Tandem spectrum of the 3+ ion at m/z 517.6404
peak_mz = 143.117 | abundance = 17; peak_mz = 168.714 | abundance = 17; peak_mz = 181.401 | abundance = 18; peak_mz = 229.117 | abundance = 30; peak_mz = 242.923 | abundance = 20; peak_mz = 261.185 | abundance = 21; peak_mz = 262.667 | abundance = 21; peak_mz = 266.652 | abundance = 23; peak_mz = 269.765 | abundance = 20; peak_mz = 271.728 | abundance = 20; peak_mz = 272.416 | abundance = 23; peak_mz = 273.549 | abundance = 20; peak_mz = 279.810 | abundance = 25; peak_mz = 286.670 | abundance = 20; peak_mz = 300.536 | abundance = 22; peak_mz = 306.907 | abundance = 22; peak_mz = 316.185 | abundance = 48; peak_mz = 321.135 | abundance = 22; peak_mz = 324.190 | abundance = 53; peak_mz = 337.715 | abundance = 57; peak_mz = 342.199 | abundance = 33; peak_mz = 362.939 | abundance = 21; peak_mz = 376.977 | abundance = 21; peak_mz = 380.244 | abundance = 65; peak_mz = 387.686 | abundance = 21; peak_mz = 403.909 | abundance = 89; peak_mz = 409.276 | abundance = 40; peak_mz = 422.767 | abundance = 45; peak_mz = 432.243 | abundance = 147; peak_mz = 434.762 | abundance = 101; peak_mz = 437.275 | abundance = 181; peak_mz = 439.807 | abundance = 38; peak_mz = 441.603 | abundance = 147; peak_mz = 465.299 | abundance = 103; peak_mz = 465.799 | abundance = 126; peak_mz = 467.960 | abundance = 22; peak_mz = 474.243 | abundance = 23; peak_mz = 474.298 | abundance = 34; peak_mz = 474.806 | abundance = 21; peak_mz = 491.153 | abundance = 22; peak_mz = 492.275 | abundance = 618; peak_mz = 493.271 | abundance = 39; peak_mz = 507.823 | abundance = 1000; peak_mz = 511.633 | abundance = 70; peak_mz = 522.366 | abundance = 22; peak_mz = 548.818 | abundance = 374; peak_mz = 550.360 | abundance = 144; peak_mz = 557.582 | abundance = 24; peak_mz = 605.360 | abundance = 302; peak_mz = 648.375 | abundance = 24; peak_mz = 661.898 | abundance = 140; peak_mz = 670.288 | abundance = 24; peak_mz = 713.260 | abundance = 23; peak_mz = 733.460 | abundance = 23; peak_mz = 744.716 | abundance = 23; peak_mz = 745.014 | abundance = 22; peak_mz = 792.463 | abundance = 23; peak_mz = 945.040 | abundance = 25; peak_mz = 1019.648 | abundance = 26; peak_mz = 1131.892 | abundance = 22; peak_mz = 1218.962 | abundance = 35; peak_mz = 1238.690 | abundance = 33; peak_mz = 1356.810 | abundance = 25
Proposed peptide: EVILIDPFHKAIR (prob. 90%)
PTMs: none; Chemical formula: C73H119N19O18; Precursor error: +0.9 ppm; Observed mass: 1549.899 Da
Peak identities: 229.117 -> b2, 324.190 -> b3-H2O, 342.199 -> b3, 403.909 -> y10^3, 434.762 -> y7^2, 437.275 -> b4-H2O, 441.603 -> y11^3, 492.275 -> y8^2, 511.633 -> precursor-H2O^3, 548.818 -> y9^2, 550.360 -> b5-H2O, 605.360 -> y10^2, 661.898 -> y11^2

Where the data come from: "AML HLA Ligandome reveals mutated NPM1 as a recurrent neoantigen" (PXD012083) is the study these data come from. The material is from Homo sapiens. The sample: material: peripheral blood mononuclear cells; clinical group: acute myeloid leukemia; extract: HLA-bound peptides (immunoprecipitation). The peptides were measured without protease digestion. Which fragmentation method? CID.